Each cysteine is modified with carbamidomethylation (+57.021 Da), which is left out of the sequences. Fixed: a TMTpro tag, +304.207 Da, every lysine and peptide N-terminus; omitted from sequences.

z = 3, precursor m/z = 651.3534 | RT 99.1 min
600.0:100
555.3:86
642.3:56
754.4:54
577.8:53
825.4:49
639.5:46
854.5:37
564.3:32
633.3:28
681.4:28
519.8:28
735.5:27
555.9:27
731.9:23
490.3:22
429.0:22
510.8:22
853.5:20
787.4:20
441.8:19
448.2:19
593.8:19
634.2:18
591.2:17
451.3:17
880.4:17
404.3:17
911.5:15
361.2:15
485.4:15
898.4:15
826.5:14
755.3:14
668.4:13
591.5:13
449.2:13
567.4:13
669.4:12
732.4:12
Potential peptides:
#1 FLGLFSSAAYTESVR, almost certain, 99%
Mods: only the fixed ones
Elemental formula: C84[13C]7H139N19[15N]2O26
Calculated monoisotopic mass: 1951.0376 Da
Error: +0.4 ppm
Bonds covered: 6 of 14
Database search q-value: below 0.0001
Identified fragments: 361.2 = y3 | 490.3 = y4 | 519.8 = b7-H2O^2+ | 555.3 = b8-H2O^2+ | 564.3 = b8^2+ | 600.0 = b9^2+ | 681.4 = b10^2+ | 731.9 = b11^2+ | 735.5 = b4 | 754.4 = y6 | 755.3 = y6 isotope | 787.4 = b12-H2O^2+ | 825.4 = y7 | 826.5 = y7 isotope | 854.5 = a5

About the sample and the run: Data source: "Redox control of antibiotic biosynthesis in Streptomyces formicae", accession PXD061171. Sample from Streptomyces formicae. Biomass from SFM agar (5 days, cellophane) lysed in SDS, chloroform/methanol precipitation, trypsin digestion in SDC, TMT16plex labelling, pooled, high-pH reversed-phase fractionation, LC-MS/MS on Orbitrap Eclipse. Conditions of this sample: material: whole-cell biomass; medium: SFM agar; time: 5 days growth. The sample was digested using trypsin. Fragment spectra were generated by CID and measured on Orbitrap Eclipse. Fragment m/z values are accurate only to about 0.5.